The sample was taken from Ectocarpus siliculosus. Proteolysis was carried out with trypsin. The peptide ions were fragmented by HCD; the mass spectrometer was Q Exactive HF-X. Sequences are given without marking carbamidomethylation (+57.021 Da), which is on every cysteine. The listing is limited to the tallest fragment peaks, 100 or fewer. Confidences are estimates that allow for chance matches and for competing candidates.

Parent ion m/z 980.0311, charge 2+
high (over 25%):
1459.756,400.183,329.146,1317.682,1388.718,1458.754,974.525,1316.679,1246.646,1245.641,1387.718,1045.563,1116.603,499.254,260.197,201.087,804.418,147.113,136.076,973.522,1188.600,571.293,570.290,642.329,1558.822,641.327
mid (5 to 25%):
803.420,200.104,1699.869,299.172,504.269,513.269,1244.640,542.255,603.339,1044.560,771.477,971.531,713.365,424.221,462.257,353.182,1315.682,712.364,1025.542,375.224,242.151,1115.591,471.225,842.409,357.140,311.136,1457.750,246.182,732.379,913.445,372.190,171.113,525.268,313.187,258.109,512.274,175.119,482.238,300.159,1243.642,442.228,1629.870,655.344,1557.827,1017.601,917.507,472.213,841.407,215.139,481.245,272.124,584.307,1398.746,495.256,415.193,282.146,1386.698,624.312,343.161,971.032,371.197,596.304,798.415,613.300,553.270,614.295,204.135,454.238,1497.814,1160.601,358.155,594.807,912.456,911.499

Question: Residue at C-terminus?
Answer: Lysine (K)

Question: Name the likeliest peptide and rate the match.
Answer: {"REEGGVGLLNYPLVSDIK": "98%"}

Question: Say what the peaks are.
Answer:
136.08	Imm-Y
147.11	y1
260.20	y2
375.22	y3
415.19	b3
462.26	y4
472.21	b4
504.27	b10-H2O++
513.27	b10++
594.81	b11++
798.42	b8
911.50	b9
917.51	y8-NH3
971.03	precursor-H2O++
971.53	precursor-NH3++
1025.54	b10
1160.60	a11
1188.60	b11
1398.75	b13
1497.81	b14
1699.87	b16
Probable co-eluting peptide: AEQAVAAAEAAGIAEVEEVK [z=2] - b2 201.09, y2 246.18, b3 329.15, b4 400.18, b5 499.25, b6 570.29, y5 603.34, b7 641.33, b8 712.36, y6 732.38, y7 803.42, b9 841.41, y9 973.52, y10 1044.56, y11 1115.59, y12 1244.64, y13 1315.68, y15 1457.75